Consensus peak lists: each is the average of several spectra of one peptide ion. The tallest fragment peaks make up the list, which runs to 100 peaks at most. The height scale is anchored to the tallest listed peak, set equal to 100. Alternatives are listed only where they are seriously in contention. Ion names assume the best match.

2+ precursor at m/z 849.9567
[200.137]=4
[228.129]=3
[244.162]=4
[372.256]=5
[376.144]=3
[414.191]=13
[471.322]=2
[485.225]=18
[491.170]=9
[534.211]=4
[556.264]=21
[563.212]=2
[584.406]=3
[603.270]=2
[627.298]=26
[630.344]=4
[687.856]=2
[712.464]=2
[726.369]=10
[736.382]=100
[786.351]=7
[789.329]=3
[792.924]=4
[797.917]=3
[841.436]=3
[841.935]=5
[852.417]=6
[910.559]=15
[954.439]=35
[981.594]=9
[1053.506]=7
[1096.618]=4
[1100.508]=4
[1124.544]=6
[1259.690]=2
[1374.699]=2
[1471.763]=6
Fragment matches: 244.162 (y2+ +PK), 372.256 (y3+ +K), 471.322 (y4+ +V), 584.406 (y5+ +L), 712.464 (y6+ +Q), 910.559 (y8+ +PT), 981.594 (y9+ +A), 1096.618 (y10+ +D), 1259.690 (y11+ +Y), 630.344 (y11++), 1374.699 (y12+ +D), 687.856 (y12++), 1471.763 (y13+ +P), 736.382 (y13++), 792.924 (y14++ +I), 228.129 (b2+ +NI), 603.270 (b5+ +PDY), 789.329 (b7+ +DA), 200.137 (a2+), 841.436 (parent-NH3++), 376.144 (int(PDY)), 491.170 (int(PDYD)), 841.935 (parent-NH3++ 13C)
Interpretation: NIPDYDAPTQLVKPK, probability 99%
Chemical formula: C77H123N19O24; Monoisotopic mass: 1697.8988 Da; Explained intensity: 55%; Bond coverage: 12 of 14

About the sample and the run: Biological source: Zea mays. Fragmentation was carried out by CID.